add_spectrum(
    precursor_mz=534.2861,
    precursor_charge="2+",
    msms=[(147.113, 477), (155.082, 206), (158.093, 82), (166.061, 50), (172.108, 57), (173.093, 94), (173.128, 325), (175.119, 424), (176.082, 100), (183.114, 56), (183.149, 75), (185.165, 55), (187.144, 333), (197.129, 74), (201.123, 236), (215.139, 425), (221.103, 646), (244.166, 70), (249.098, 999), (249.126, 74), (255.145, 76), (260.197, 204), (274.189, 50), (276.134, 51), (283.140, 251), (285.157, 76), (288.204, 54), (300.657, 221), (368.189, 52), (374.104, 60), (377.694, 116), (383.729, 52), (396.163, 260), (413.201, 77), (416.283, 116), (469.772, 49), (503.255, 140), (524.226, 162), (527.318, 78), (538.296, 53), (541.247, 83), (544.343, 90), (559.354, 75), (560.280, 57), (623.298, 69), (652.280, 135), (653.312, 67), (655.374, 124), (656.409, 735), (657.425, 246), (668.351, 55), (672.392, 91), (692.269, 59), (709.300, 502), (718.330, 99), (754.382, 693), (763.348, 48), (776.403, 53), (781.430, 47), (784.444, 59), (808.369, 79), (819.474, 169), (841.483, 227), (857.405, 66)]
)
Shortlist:
1) [-17.0265]-QHFQQGVIK, 0.99
Molecular formula: C49H74N14O13
Calculated mass: 1066.5560 Da
Explained intensity: 40%
Bond coverage: 7 of 8
Order taken from the database: Q1-H2
Fragment matches: 147.113 = y1 | 260.197 = y2 | 416.283 = y4 | 544.343 = y5 | 672.392 = y6 | 819.474 = y7 | 249.098 = b2 | 396.163 = b3 | 524.226 = b4 | 652.280 = b5 | 709.300 = b6 | 808.369 = b7 | 527.318 = y5-NH3 | 655.374 = y6-NH3 | 692.269 = b6-NH3 | 221.103 = a2 | 285.157 = internal QGV | 541.247 = internal HFQQ

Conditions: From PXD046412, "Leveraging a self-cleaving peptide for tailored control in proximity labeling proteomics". Biological source: Homo sapiens. Recorded for this sample: material: cells; extract: streptavidin pull-down of biotinylated proteins. Proteolytic enzyme: trypsin. Spectrometer: Q Exactive HF. Processing: isotope clusters collapsed and converted to charge 1; other peaks left as measured.